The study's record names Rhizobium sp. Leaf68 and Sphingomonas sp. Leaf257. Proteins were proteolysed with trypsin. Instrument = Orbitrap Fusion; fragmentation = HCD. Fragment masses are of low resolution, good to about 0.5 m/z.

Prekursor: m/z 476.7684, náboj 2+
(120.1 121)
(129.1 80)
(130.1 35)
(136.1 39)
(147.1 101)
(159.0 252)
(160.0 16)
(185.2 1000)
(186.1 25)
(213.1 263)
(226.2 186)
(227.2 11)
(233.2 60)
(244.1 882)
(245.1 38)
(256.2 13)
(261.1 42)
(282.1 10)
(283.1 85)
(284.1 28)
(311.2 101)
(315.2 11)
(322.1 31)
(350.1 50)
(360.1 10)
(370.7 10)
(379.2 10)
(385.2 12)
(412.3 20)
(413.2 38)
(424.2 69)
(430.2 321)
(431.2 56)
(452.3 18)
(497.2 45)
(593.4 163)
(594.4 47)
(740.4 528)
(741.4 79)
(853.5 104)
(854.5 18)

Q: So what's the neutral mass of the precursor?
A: It comes to 951.522 Da, via (m/z − 1.00728) × 2.

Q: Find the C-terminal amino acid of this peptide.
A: The residue is lysine (K).

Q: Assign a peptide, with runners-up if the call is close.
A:
1. VLFYWPK (0.99)

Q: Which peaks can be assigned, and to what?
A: 120.1: Imm-F, 129.1: y1-18, 136.1: Imm-Y, 147.1: y1, 159.0: Imm-W, 185.2: a2, 213.1: b2, 226.2: y2-18, 244.1: y2, 413.2: y3-17, 430.2: y3, 431.2: y3 M+1, 593.4: y4, 594.4: y4 M+1, 740.4: y5, 741.4: y5 M+1, 853.5: y6, 854.5: y6 M+1

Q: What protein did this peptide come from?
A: Alkyl hydroperoxide reductase C (N4G62_00540, A0ABU5LKP4, Sphingomonas sanguinis), residues 39 to 45; it is shared, with other genes numbering 2.

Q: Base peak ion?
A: Peak at m/z 185.2, assigned a2: the first 2 residues (VL), charge 1+, minus CO.

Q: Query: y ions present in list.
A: y1, y2, y3, y4, y5 and y6.